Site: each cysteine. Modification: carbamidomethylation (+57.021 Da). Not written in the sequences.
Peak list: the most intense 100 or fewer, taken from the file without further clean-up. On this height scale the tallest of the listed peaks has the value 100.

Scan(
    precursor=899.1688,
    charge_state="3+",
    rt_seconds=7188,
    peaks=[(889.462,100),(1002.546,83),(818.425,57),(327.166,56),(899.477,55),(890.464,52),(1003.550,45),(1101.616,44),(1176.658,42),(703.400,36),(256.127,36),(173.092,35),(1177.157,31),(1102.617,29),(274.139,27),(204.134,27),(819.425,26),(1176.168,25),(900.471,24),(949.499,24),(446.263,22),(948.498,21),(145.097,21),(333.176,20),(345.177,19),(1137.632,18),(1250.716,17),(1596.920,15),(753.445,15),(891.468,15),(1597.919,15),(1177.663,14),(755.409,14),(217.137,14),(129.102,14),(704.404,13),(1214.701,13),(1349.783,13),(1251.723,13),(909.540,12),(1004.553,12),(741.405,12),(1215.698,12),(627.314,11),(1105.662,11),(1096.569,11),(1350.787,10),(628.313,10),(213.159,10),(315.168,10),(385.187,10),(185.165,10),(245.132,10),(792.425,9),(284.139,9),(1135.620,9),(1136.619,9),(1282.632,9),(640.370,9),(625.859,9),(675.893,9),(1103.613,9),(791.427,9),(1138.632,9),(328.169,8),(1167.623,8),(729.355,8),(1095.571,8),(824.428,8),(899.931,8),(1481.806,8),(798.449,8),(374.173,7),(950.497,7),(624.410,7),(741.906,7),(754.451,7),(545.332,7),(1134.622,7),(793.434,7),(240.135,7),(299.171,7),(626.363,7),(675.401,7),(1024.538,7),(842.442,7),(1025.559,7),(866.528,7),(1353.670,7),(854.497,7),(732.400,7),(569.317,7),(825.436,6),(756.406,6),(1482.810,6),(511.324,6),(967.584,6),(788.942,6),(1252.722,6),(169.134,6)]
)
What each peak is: 204.134 (y2) | 333.176 (y3) | 446.263 (y4) | 545.332 (y5) | 703.400 (y7) | 818.425 (y8) | 889.462 (y9) | 1002.546 (y10) | 1101.616 (y11) | 1214.701 (y12) | 1596.920 (y16) | 1176.168 (y22++) | 173.092 (b2) | 274.139 (b3) | 345.177 (b4) | 729.355 (b7) | 842.442 (b8) | 1481.806 (b14) | 741.405 (b14++) | 1025.559 (b20++) | 129.102 (y1-H2O) | 315.168 (y3-H2O) | 854.497 (y17-NH3++) | 256.127 (b3-H2O) | 327.166 (b4-H2O) | 824.428 (b8-H2O) | 732.400 (b14-H2O++) | 788.942 (b15-H2O++) | 145.097 (a2) | 185.165 (internal LV-CO) | 213.159 (internal LV) | 284.139 (internal PW) | 385.187 (internal PWT) | 627.314 (internal PWTIE) | 755.409 (internal PWTIEK) | 328.169 (b4-H2O M+1) | 704.404 (y7 M+1) | 741.906 (b14++ M+1) | 756.406 (internal PWTIEK M+1) | 819.425 (y8 M+1) | 825.436 (b8-H2O M+1) | 890.464 (y9 M+1) | 891.468 (y9 M+2) | 1003.550 (y10 M+1) | 1004.553 (y10 M+2) | 1102.617 (y11 M+1) | 1103.613 (y11 M+2) | 1215.698 (y12 M+1) | 1482.810 (b14 M+1) | 1597.919 (y16 M+1)
Sequence: TATAPWTIEKPTALLVLADGTVIEGK
ID confidence: 99%
Modifications: none; Formula: C123H203N29O38; Theoretical neutral mass: 2694.4844 Da; Error: +0.1 ppm; Matched intensity: 64%; Bonds covered: 17 of 25; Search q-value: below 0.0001; Measured neutral mass: 2694.485 Da; Order taken from the database: T1-A2, P5-T7, E9-K10, P11-L14, G25-K26

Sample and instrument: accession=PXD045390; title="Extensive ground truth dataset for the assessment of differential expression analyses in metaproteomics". Proteins were digested with trypsin. Measured on Orbitrap Exploris 480 (HCD).